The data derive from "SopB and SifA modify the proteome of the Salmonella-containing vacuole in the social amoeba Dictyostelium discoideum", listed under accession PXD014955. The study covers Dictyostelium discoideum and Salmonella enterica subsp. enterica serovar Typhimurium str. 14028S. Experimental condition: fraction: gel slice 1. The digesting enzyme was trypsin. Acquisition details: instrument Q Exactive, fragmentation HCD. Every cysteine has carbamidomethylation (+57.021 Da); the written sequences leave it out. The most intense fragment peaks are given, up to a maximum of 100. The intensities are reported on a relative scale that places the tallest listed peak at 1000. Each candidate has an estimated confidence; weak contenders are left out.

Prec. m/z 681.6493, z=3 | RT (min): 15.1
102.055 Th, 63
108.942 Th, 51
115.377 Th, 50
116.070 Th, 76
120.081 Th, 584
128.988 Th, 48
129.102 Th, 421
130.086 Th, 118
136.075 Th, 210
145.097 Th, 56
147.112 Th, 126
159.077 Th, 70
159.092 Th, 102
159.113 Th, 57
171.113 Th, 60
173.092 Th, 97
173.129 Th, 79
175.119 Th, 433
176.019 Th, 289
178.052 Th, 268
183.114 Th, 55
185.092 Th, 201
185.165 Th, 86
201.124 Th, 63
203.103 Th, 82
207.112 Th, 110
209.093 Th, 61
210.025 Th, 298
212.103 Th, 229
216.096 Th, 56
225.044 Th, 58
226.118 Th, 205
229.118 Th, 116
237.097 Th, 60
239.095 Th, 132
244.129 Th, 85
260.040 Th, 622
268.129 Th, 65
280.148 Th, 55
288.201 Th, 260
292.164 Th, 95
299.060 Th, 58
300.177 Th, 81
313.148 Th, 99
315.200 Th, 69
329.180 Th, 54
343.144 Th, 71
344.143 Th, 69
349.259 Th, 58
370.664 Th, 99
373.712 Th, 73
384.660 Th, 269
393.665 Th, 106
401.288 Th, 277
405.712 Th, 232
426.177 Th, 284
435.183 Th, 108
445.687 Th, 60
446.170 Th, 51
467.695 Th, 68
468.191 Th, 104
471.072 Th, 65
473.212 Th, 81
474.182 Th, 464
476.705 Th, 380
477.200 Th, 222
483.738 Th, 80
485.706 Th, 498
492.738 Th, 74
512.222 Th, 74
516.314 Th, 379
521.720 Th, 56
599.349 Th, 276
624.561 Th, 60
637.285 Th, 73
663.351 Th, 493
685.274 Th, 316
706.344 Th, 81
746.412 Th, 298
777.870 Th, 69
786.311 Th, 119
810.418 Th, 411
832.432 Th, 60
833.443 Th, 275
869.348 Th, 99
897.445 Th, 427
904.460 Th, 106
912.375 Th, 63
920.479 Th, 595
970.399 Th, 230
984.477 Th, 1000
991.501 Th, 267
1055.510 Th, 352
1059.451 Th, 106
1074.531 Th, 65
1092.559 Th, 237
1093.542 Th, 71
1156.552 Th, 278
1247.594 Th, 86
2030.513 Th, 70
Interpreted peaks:
175.119  y1
288.201  y2
401.288  y3
516.314  y4
663.351  y5
810.418  y6
405.712  y6^2
897.445  y7
984.477  y8
492.738  y8^2
1055.510  y9
1156.552  y10
244.129  b2
474.182  b4
685.274  b6
343.144  b6^2
786.311  b7
393.665  b7^2
1059.451  b10
599.349  y5-CH4SO
746.412  y6-CH4SO
373.712  y6-CH4SO^2
833.443  y7-CH4SO
920.479  y8-CH4SO
483.738  y8-H2O^2
1092.559  y10-CH4SO
226.118  b2-H2O
384.660  b7-H2O^2
869.348  b8-H2O
435.183  b8-H2O^2
970.399  b9-H2O
485.706  b9-H2O^2
521.720  b10-NH3^2
145.097  int. TA-CO
159.077  int. AS
173.092  int. TA
185.092  int. TT-H2O
201.124  int. DI-CO
203.103  int. TT
212.103  int. PN
216.096  int. NT
229.118  int. DI
313.148  int. PNT
120.081  immonium F
Likeliest peptide: DKDDPNTTTASSFM(+15.99)DILR (secure, 99%)
PTMs: oxidation on M14
Molecular formula: C84H135N23O34S
Theoretical neutral mass: 2041.9262 Da
Matched intensity: 62%
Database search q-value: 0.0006
Neutral mass: 2041.926 Da